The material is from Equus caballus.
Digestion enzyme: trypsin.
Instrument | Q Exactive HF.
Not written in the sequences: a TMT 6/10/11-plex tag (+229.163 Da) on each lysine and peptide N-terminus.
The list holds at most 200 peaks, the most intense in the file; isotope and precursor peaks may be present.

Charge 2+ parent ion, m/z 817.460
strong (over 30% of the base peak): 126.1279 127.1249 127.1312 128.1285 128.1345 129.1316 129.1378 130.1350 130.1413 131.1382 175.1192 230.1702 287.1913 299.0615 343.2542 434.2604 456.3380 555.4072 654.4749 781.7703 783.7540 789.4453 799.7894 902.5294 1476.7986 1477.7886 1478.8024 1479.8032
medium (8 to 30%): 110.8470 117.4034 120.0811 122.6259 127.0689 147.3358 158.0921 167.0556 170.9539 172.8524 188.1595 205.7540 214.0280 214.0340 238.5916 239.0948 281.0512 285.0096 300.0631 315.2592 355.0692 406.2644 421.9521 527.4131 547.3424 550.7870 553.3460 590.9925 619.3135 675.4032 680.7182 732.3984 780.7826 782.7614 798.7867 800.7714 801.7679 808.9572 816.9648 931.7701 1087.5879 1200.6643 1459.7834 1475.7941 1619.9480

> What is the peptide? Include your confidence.
GFLQNLLSASQAR 0.99

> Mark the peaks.
128.1345  reporter
230.1702  cleaved tag
131.1382  reporter
126.1279  reporter
128.1285  reporter
129.1316  reporter
175.1192  y1
127.1249  reporter
129.1378  reporter
130.1350  reporter
127.1312  reporter
789.4453  b5
130.1413  reporter
902.5294  b6
287.1913  b1
434.2604  b2
808.9572  prec-NH3++
675.4032  b4
158.0921  y1-NH3
547.3424  b3
406.2644  a2
1200.6643  y11
1087.5879  y10
120.0811  imm. F
732.3984  y7
619.3135  y6

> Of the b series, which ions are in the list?
b1, b2, b3, b4, b5 and b6.

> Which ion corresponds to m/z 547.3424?
m/z 547.3424 corresponds to b3, i.e. the first 3 residues (GFL), charge 1+.